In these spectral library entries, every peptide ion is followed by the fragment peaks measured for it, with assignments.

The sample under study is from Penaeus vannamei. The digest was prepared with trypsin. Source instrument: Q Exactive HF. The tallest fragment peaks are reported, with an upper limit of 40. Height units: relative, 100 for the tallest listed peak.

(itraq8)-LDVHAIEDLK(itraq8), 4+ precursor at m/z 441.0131
110.07 43 Imm-H
129.10 21
141.09 18
145.10 17
147.11 19
153.11 58
157.10 17
160.09 18
162.09 32
166.05 98
175.12 12
201.18 36
203.18 13
219.19 30
221.19 13
233.17 13
247.11 47
249.12 21
253.08 16
305.21 25
313.12 23
353.15 34
385.23 73 b4++
399.21 20
408.21 31
418.29 12 b1
420.75 62 b5++
450.31 18
451.32 94 y1
452.27 24
477.28 15
533.32 40 b2
541.81 11 b7++
567.30 100
579.36 12
580.36 16
599.32 34 b8++
632.39 33 b3
686.37 14
714.37 15
How sure: 0.99

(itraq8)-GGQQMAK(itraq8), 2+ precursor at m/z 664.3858
139.09 15
141.09 40
143.10 31
145.10 28
145.11 16
147.11 39
149.12 15
159.10 18
163.11 18
171.08 12
175.12 18
201.18 100
203.18 54
205.19 22
219.19 76
221.19 48
223.20 22
228.10 13
305.21 31
345.19 33
362.23 75 b1
426.16 16
436.09 30
442.20 36
451.32 32 y1
522.35 12 y2
547.31 14 b3
563.36 19
629.35 43
645.37 17
646.36 19
675.37 26 b4
700.43 21
728.42 39
806.41 16 b5
877.45 12 b6
1023.56 67
1109.58 24
1110.57 12
1185.66 19
How sure: 0.98

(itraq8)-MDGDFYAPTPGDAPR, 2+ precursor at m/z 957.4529
110.07 16
136.08 19 Imm-Y
141.09 14
143.10 19
145.10 32
145.11 10
147.11 13
163.11 14
175.12 36 y1
201.18 56
203.18 21
205.19 11
217.08 12
219.19 41
221.19 16
223.20 10
255.14 14 y2-NH3
272.17 17 y2
304.11 11
305.21 25
323.22 10
343.21 100 y3
376.25 18
404.27 12
420.23 16
436.25 32 b1
451.31 21
551.28 57 b2
612.31 16 y6
723.32 38 b4
810.41 36 y8
870.39 14 b5
881.45 18 y9
1033.46 20 b6
1044.50 11 y10
1104.50 18 b7
1191.58 28 y11
1363.63 25 y13
1478.67 14 y14
1609.70 26
How sure: 0.99

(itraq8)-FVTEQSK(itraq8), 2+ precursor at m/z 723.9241
110.07 19
136.08 8
139.09 9
141.09 19
143.10 30
143.11 12
145.10 46
145.11 14
147.11 18
149.12 9
159.10 12
160.09 8
161.11 10
163.11 23
175.12 15
197.13 10
201.18 100
203.18 26
205.19 14
219.19 77
221.19 20
223.20 10
305.21 30
323.22 16
325.19 18
389.21 11
404.28 27
424.28 12 a1
431.26 10
451.32 33 y1
452.27 48 b1
538.35 10 y2
551.35 21 b2
781.44 9 b4
896.50 15 y5
995.57 14 y6
1140.67 10
1142.64 45
1228.65 12
1304.74 13
How sure: 0.99